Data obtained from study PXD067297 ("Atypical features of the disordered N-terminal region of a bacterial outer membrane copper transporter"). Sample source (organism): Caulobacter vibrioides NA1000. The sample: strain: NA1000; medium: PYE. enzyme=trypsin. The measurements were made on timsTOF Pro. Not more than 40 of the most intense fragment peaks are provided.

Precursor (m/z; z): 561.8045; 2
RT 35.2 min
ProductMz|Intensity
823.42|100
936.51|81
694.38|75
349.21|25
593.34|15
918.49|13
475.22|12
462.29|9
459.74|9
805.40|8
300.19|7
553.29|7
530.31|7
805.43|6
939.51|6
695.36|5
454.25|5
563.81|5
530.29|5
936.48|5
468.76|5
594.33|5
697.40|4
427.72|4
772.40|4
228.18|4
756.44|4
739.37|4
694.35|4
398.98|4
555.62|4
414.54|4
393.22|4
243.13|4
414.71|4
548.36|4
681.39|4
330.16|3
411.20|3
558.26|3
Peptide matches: {"SVLETMITTK": "very high, 99%"}
PTMs: none; Formula: C48H87N11O17S; Calculated mass: 1121.6002 Da; Precursor mass error: -5.1 ppm; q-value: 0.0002; Order not shown by the fragments: S1-V2, T8-K10
Fragment ions: 349.21: y3 | 462.29: y4 | 593.34: y5 | 694.38: y6 | 823.42: y7 | 936.51: y8 | 468.76: y8(2+) | 300.19: b3 | 805.40: y7-18 | 918.49: y8-18 | 553.29: precursor-17(2+) | 243.13: int. LE | 475.22: int. LETM